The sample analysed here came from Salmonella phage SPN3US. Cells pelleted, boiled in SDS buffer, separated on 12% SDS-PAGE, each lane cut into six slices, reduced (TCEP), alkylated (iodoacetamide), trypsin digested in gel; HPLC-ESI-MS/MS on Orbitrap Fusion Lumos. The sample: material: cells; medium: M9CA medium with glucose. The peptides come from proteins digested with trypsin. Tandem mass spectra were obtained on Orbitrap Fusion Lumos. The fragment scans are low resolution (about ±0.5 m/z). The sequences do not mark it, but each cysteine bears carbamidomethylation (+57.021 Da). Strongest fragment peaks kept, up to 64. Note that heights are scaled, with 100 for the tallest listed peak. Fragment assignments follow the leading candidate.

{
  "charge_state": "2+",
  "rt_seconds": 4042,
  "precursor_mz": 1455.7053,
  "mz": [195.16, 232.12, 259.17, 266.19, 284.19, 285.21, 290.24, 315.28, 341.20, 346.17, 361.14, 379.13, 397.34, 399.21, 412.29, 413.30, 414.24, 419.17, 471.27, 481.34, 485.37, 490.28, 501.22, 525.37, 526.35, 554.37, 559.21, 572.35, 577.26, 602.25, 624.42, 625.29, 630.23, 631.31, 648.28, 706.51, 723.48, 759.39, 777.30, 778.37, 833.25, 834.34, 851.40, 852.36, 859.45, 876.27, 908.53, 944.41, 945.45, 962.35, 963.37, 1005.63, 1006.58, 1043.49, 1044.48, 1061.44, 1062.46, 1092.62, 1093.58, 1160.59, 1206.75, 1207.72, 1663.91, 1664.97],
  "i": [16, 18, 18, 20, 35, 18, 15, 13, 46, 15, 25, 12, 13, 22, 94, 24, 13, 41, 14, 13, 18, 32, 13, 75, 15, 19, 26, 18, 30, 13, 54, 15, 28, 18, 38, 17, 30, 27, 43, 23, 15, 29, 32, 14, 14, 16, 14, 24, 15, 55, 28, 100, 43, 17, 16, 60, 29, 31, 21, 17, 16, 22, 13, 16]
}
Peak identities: y2 = 284.19, y3 = 341.20, y4 = 412.29, y5 = 525.37, y6 = 624.42, y7 = 723.48, y8 = 851.40, y9 = 908.53, y10 = 1005.63, y11 = 1092.62, y12 = 1206.75, y16 = 1663.91, y17^2+ = 876.27, b2 = 232.12, b3 = 361.14, b4 = 490.28, b5 = 577.26, b6 = 648.28, b7 = 777.30, b8 = 834.34, b9 = 962.35, b10 = 1061.44, b11 = 1160.59, y2-H2O = 266.19, y7-NH3 = 706.51, b5-H2O = 559.21, b6-H2O = 630.23, b7-H2O = 759.39, b9-H2O = 944.41, b10-H2O = 1043.49, y4 isotope = 413.30, y5 isotope = 526.35, y6 isotope = 625.29, b7 isotope = 778.37, y8 isotope = 852.36, b9 isotope = 963.37, y10 isotope = 1006.58, b10 isotope = 1062.46, y11 isotope = 1093.58, y16 isotope = 1664.97
Top candidate: ACEESAEGQVVSPVNFNSPGQVVIAGHK [0.99]
PTMs: only the fixed ones
Formula: C124H196N36O43S
Backbone bonds with an ion: 22 of 27
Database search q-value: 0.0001